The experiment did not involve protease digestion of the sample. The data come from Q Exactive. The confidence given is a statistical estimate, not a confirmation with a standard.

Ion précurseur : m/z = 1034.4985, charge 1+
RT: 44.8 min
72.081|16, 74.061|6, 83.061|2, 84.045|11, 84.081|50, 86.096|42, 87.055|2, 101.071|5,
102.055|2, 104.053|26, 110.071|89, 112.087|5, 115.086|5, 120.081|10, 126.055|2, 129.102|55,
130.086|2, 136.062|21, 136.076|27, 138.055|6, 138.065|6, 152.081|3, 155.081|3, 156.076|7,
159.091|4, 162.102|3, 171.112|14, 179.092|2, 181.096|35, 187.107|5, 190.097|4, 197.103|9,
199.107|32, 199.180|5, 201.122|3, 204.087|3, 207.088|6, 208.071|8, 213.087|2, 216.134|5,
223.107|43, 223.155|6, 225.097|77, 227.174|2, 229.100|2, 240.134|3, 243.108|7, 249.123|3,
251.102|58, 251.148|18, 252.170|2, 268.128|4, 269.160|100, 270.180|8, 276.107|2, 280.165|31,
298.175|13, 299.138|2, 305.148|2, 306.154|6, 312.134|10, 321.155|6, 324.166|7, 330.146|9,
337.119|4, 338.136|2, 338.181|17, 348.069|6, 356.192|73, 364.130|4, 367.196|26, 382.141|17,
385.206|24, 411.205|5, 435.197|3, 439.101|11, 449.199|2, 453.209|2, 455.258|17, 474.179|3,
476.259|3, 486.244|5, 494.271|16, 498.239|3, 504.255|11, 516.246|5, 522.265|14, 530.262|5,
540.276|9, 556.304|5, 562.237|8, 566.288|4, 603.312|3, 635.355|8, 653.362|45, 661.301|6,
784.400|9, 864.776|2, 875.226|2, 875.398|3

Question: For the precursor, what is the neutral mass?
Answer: 1033.491 Da, found by subtracting 1.00728 from the m/z and multiplying the difference by 1.

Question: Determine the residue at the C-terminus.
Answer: Leucine or isoleucine, i.e. L/I.

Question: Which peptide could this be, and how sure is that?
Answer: SYMPTVSHL
Probability: 99%

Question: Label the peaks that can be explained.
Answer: 269.160: y2 +HL; 356.192: y3 +S; 455.258: y4 +V; 556.304: y5 +T; 653.362: y6 +P; 784.400: y7 +M; 251.102: b2 +SY; 382.141: b3 +M; 251.148: y2-H2O; 338.181: y3-H2O; 635.355: y6-H2O; 661.301: b6-H2O; 223.107: a2; 171.112: internal-PT-CO; 181.096: internal-PT-H2O; 187.107: internal-VS; 197.103: internal-SH-CO; 199.107: internal-PT; 201.122: internal-TV; 207.088: internal-SH-H2O; 225.097: internal-SH; 229.100: internal-MP; 280.165: internal-PTV-H2O; 298.175: internal-PTV; 306.154: internal-VSH-H2O; 312.134: internal-MPT-H2O; 324.166: internal-VSH; 330.146: internal-MPT; 385.206: internal-PTVS; 522.265: internal-PTVSH; 72.081: immonium V; 74.061: immonium T; 86.096: immonium L/I; 104.053: immonium M; 110.071: immonium H; 136.076: immonium Y

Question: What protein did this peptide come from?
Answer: Seipin (BSCL2, Q96G97), residues 55 to 63.